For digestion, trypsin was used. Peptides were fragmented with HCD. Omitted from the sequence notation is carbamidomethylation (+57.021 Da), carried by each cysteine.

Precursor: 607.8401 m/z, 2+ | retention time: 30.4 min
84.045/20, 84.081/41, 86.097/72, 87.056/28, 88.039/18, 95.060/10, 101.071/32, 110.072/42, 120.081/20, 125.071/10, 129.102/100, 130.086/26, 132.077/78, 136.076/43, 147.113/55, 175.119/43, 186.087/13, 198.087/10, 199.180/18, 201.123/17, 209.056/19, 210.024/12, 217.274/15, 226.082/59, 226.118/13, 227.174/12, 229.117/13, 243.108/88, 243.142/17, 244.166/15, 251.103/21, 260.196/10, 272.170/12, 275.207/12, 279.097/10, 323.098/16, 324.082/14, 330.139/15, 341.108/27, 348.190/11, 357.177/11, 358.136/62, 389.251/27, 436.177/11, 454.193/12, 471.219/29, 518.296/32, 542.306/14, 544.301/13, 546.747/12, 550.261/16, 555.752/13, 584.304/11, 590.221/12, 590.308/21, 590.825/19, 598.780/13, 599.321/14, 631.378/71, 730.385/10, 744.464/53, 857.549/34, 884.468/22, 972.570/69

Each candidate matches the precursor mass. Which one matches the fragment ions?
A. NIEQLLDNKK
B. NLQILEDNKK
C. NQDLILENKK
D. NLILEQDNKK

Answer: C
The matched b and y ions number 4 for A, 3 for B, 12 for C and 3 for D.

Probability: 99%
Peaks accounted for: 147.113 is y1 +K, 275.207 is y2 +K, 389.251 is y3 +N, 518.296 is y4 +E, 631.378 is y5 +L, 744.464 is y6 +I, 857.549 is y7 +L, 972.570 is y8 +D, 243.108 is b2 +NQ, 358.136 is b3 +D, 471.219 is b4 +L, 584.304 is b5 +I, 129.102 is y1-H2O, 130.086 is y1-NH3, 542.306 is y9-NH3++, 226.082 is b2-NH3, 341.108 is b3-NH3, 454.193 is b4-NH3, 87.056 is a1, 330.139 is a3, 599.321 is parent-NH3++, 199.180 is LI-CO internal, 201.123 is DL-CO internal, 227.174 is LI internal, 229.117 is DL internal, 357.177 is QDL internal, 84.045 is imm(E-H2O), 84.081 is imm(K-NH3), 86.097 is imm(L/I), 88.039 is imm(D), 101.071 is imm(Q)